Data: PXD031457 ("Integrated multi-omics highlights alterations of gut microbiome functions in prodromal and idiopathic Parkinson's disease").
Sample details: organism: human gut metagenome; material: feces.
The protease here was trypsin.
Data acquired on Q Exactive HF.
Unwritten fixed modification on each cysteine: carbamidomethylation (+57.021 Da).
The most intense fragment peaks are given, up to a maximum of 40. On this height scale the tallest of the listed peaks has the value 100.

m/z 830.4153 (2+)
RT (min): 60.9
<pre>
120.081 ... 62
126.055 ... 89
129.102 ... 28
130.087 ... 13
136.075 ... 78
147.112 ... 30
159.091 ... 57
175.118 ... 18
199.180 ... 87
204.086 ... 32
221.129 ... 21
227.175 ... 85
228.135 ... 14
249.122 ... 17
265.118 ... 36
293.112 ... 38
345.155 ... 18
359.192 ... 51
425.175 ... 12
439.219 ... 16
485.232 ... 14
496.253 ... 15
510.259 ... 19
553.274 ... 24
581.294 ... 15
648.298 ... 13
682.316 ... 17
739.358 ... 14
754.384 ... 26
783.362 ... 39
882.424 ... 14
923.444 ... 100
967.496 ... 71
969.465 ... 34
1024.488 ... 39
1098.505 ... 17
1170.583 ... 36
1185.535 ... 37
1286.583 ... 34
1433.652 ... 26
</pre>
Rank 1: LLFTSESVTEGHPDK, probability 0.65; else ILFTSESVTEGHPDK, probability 0.35
Leucine and isoleucine cannot be told apart here.
Neutral mass: 1658.816 Da
Interpreted peaks (top candidate):
  199.180 a2+
  227.175 b2+
  120.081 imm. F
  359.192 y3+
  783.362 y7+
  1185.535 y11+
  969.465 y9+
  1286.583 y12+
  147.112 y1+
  129.102 y1-H2O+
  1433.652 y13+
  553.274 y5+
  221.129 internal FT-CO
  1098.505 y10+
  682.316 y6+
  249.122 internal FT
  496.253 y4+
  882.424 y8+
  485.232 y9++
  130.087 y1-NH3+
  425.175 internal TEGH